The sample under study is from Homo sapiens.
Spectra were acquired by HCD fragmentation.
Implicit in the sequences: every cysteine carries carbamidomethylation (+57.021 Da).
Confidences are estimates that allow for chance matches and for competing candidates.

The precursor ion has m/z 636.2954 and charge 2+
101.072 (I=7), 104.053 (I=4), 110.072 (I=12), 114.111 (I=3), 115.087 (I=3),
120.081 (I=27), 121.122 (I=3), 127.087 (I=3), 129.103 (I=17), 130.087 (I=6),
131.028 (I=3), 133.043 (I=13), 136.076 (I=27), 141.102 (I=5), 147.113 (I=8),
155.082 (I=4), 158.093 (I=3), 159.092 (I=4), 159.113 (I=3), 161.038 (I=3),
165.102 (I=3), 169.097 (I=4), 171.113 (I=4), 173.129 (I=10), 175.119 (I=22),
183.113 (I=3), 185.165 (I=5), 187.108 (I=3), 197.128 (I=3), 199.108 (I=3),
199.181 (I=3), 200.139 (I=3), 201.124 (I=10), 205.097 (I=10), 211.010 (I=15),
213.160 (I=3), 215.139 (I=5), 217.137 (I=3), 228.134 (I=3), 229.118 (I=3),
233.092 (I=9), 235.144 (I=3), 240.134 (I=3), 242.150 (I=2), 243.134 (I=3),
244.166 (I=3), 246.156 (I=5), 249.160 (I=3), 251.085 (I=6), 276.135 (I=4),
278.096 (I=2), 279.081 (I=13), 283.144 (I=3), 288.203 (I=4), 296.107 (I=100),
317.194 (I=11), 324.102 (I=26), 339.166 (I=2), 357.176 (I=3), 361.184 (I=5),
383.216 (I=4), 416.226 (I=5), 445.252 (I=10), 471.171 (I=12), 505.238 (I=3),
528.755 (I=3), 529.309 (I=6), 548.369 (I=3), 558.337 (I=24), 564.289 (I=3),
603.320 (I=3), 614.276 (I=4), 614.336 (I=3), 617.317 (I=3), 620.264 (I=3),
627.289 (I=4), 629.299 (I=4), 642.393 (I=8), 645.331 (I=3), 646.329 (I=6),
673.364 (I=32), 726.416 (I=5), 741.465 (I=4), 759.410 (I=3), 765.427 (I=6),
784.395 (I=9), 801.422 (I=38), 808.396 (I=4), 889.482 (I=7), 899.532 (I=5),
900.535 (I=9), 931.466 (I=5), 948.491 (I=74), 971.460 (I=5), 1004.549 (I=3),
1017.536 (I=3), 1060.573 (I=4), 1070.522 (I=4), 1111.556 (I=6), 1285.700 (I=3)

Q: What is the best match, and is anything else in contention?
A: CYFQDLQAAR, near certain, 99%

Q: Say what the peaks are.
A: Q immonium 101.072, F immonium 120.081, a1 133.043, Y immonium 136.076, y1-17 158.093, y1 175.119, int. DL-28 201.124, int. DL 229.118, int. LQ 242.150, y2 246.156, int. FQ 276.135, a2 296.107, y3 317.194, b2 324.102, int. QDL 357.176, y4 445.252, b3 471.171, y5 558.337, parent-18^2 627.289, y6 673.364, y7-17 784.395, y7 801.422, y8-17 931.466, y8 948.491, y9 1111.556

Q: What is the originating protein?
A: Rab3 GTPase-activating protein non-catalytic subunit (RAB3GAP2, Q9H2M9), residues 9 to 18.

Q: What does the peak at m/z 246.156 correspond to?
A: The peak at m/z 246.156 is y2: the last 2 residues (AR), charge 1+.

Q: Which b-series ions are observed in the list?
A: b2 and b3.

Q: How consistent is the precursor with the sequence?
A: With a calculated m/z of 636.2955, the error comes to -0.2 ppm.